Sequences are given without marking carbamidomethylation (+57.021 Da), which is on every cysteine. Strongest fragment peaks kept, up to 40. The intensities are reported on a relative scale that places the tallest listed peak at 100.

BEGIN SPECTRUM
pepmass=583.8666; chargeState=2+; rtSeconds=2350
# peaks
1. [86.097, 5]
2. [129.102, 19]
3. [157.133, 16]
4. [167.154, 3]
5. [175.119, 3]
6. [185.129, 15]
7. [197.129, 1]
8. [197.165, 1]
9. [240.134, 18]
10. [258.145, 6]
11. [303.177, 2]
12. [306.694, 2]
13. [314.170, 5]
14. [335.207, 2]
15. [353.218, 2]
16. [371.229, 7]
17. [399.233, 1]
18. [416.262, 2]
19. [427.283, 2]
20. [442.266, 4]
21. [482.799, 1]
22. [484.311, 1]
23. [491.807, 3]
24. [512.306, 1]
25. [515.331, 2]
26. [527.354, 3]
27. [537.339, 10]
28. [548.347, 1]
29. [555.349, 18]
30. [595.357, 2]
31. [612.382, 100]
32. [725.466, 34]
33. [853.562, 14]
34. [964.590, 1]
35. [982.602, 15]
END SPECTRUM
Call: ALEKLPVLGAR
Confidence in the match: 0.99
Modifications: none
Formula: C53H95N15O14
Monoisotopic mass: 1165.7183 Da
Mass error: +0.3 ppm
Explained intensity: 92%
Backbone bonds with an ion: 9 of 10
Organism: Sordaria macrospora
Precursor neutral mass: 1165.719 Da
Residues the ladder does not order: G9-A10
Peak assignments:
m/z 86.097: Imm-L/I
m/z 157.133: a2
m/z 175.119: y1
m/z 185.129: b2
m/z 197.129: internal-PV
m/z 240.134: internal-EK-H2O
m/z 258.145: internal-EK
m/z 303.177: y3
m/z 306.694: y6^2
m/z 314.170: b3
m/z 353.218: internal-LEK-H2O
m/z 371.229: internal-LEK
m/z 399.233: y4-NH3
m/z 416.262: y4
m/z 427.283: y8^2
m/z 442.266: b4
m/z 482.799: y9-H2O^2
m/z 484.311: internal-LEKL
m/z 491.807: y9^2
m/z 515.331: y5
m/z 527.354: a5
m/z 537.339: b5-H2O
m/z 548.347: y10^2
m/z 555.349: b5
m/z 595.357: y6-NH3
m/z 612.382: y6
m/z 725.466: y7
m/z 853.562: y8
m/z 964.590: y9-H2O
m/z 982.602: y9

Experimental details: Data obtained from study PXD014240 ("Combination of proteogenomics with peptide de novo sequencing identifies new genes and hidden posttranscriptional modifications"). The sample under study is from Sordaria macrospora. Conditions of this sample: strain: R19027 (wild type); genotype: wild type; genome: PRJNA391581; material: mycelium; time: 7 days; medium: BMM liquid medium; method: trypsin digestion, pH 8. Enzymatic digestion was performed using trypsin.